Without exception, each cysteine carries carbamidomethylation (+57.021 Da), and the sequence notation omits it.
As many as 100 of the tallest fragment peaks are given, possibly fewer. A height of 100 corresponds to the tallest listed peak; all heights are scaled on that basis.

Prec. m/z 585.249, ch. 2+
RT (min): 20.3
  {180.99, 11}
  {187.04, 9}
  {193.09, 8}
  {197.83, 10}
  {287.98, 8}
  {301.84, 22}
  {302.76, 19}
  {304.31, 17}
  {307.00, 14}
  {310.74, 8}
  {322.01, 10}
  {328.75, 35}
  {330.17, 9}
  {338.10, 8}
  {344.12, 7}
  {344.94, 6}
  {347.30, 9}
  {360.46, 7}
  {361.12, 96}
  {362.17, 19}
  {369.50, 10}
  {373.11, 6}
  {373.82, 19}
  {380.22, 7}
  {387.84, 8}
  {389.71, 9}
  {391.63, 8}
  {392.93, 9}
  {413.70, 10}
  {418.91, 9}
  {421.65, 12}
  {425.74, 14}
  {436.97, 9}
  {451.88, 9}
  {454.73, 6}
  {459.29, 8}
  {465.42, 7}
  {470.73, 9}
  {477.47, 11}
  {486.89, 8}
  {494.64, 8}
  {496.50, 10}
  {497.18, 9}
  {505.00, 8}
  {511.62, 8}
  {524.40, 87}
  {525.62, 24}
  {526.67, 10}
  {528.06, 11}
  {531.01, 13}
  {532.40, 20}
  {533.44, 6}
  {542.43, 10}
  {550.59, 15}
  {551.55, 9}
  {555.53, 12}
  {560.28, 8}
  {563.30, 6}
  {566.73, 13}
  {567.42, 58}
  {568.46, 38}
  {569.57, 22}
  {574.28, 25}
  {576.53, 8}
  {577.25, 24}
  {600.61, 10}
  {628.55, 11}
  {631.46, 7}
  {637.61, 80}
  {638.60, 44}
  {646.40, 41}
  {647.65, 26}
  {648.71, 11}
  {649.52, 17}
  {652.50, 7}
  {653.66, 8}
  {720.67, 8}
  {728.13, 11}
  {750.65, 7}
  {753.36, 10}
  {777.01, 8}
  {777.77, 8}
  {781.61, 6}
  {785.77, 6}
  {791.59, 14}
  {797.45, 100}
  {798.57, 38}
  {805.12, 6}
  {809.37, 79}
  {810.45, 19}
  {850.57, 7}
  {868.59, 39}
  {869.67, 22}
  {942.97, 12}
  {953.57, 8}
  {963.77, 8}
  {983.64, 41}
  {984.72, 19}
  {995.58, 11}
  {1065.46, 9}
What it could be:
1. DADACLYGER: almost certain, 99%
Chemical formula: C47H72N14O19S | Calculated mass: 1168.4819 Da | Bonds covered: 9 of 9 | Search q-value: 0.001 | From protein: ATP/GTP-binding protein (SLIV_19925, A0ABM5R430) | Protein positions: 79-88 | Observed mass: 1168.483 Da
Fragment assignments: y(2)+ 304.31; y(3)+ 361.12; y(4)+ 524.40; y(5)+ 637.61; y(6)+ 797.45; y(7)+ 868.59; y(8)+ 983.64; y(9)++ 528.06; b(2)+ 187.04; b(4)+ 373.11; b(6)+ 646.40; b(7)+ 809.37; b(9)+ 995.58; y(7)-H2O+ 850.57; parent-H2O++ 576.53; y(3)+ 13C 362.17; y(5)+ 13C 638.60; y(6)+ 13C 798.57; b(7)+ 13C 810.45; y(7)+ 13C 869.67; y(8)+ 13C 984.72

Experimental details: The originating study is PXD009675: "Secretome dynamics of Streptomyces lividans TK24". Sample: Streptomyces lividans TK24. Sample details: strain: TK24; material: culture supernatant (secretome); medium: minimal medium; time: late-log exponential phase; method: in-solution digestion. Protein cleavage by trypsin. For these spectra the fragmentation method was CID. Fragment masses are of low resolution, good to about 0.5 m/z.